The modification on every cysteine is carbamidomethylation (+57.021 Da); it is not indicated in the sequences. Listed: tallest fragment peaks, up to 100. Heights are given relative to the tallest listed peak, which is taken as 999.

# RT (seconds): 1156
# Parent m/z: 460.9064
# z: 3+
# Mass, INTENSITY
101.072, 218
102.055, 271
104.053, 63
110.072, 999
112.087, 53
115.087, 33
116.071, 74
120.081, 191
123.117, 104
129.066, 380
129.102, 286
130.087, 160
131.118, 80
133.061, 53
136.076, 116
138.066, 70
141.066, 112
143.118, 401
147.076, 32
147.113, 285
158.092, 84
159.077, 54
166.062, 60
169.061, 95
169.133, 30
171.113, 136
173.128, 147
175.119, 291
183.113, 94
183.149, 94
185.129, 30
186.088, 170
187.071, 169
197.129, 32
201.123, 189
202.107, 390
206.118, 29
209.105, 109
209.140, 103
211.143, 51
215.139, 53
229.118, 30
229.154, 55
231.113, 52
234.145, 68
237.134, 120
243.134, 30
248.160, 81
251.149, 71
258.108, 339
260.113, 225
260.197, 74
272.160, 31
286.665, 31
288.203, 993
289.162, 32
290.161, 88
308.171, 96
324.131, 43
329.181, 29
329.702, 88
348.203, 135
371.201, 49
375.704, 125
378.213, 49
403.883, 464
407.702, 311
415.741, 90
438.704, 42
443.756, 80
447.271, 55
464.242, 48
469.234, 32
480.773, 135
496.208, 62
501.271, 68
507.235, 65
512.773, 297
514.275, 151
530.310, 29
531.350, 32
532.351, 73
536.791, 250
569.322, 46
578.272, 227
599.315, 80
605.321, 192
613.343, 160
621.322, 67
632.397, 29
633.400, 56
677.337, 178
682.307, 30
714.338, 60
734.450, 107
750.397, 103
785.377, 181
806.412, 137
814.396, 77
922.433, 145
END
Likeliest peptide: AGEVPLHVAAM[Oxidation]GGR (confident, 99%)
Chemical formula: C58H97N19O18S | Calculated monoisotopic mass: 1379.6980 Da | Precursor mass error: -0.4 ppm | Bond coverage: 10 of 13 | Species: Myxococcus xanthus | Observed mass: 1379.697 Da | Residues whose order the peaks leave open: A1-G2, A10-M11
Marked peaks:
| m/z | ion |
|---|---|
| 101.072 | a2 |
| 102.055 | Imm-E |
| 104.053 | Imm-M |
| 110.072 | Imm-H |
| 112.087 | Imm-R-NH3 |
| 129.066 | b2 |
| 158.092 | y1-NH3 |
| 175.119 | y1 |
| 258.108 | b3 |
| 289.162 | y3 |
| 308.171 | int. HVA |
| 348.203 | int. PLH |
| 375.704 | y8-CH4SO++ |
| 407.702 | y8++ |
| 447.271 | int. VPLH |
| 464.242 | y9++ |
| 480.773 | y10-CH4SO++ |
| 507.235 | y5 |
| 512.773 | y10++ |
| 514.275 | y6-CH4SO |
| 578.272 | y6 |
| 613.343 | y7-CH4SO |
| 677.337 | y7 |
| 750.397 | y8-CH4SO |
| 814.396 | y8 |

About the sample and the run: Biological source: Myxococcus xanthus DK 1622. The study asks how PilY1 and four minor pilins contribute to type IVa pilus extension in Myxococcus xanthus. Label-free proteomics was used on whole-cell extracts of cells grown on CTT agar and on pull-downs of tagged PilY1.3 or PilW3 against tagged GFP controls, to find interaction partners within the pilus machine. Sample conditions: strain: DK1622 derivative. enzyme=trypsin. Acquisition was done on Q Exactive.